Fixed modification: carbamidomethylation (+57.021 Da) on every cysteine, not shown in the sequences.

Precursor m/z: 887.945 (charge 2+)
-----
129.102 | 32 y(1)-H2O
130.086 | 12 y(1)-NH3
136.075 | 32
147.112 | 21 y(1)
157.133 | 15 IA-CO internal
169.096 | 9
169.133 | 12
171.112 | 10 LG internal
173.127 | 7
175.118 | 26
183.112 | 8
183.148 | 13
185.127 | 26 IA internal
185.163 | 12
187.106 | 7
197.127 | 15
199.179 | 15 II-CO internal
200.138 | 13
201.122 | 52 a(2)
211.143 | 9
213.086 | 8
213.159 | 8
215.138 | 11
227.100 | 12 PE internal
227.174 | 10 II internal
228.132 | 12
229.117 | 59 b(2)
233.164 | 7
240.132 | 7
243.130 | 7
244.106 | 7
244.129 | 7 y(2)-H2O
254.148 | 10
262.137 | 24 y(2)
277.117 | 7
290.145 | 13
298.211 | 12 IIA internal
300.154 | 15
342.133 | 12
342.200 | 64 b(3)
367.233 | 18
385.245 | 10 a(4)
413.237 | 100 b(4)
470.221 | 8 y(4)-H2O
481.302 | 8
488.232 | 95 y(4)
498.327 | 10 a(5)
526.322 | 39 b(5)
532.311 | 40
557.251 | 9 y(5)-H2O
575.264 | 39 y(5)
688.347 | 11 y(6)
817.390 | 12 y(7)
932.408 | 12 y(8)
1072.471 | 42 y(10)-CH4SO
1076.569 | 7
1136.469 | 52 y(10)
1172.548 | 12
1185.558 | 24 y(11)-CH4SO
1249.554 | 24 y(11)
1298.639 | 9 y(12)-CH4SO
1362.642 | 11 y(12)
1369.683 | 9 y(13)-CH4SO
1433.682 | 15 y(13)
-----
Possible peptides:
* DIIALLGM(ox)DELSPEDK: secure
Molecular formula: C76H127N17O29S
Share of listed intensity explained: 71%
Precursor neutral mass: 1773.875 Da
Residues the ladder does not order: D1-I2, G7-M8, P13-E14

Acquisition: Protease: trypsin. Run on Q Exactive Plus, fragmented with HCD.